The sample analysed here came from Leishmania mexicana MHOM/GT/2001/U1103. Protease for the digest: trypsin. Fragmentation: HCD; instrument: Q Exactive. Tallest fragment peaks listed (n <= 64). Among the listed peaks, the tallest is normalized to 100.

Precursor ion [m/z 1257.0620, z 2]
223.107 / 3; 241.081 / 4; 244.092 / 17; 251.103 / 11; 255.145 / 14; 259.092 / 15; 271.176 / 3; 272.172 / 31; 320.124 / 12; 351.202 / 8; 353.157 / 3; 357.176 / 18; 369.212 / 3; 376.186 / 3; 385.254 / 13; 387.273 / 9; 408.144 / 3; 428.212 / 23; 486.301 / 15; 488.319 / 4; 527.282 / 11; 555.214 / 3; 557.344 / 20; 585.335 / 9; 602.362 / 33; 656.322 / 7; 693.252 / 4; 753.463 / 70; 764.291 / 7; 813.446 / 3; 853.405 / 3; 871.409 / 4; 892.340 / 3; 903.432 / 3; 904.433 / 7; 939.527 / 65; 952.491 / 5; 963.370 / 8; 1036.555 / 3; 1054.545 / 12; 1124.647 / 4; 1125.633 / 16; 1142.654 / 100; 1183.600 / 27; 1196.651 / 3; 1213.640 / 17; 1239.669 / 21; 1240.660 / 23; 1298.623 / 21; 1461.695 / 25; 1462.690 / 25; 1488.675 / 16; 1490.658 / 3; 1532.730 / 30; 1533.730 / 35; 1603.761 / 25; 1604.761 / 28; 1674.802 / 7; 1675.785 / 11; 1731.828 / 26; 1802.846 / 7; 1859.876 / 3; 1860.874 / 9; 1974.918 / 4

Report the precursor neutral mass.
Neutral mass: 2512.109 Da; formula: (m/z − 1.00728) × 2.

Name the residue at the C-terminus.
The residue is arginine (R).

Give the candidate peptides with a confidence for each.
SSYSDGGGAGAAAYDEDGEPVATLPR, 0.99

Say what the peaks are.
SY-28 internal at 223.107; SY internal at 251.103; y2-17 at 255.145; y2 at 272.172; b3-18 at 320.124; PVAT internal at 369.212; y3 at 385.254; y4 at 486.301; y5 at 557.344; b8-18 at 693.252; y7 at 753.463; b9-18 at 764.291; b11-18 at 892.340; y9 at 939.527; b12-18 at 963.370; y10-18 at 1036.555; y10 at 1054.545; y11 at 1183.600; y12 at 1298.623; y13 at 1461.695; y13+i at 1462.690; y14 at 1532.730; y14+i at 1533.730; y15 at 1603.761; y15+i at 1604.761; y16 at 1674.802; y17 at 1731.828; y18 at 1802.846; y19 at 1859.876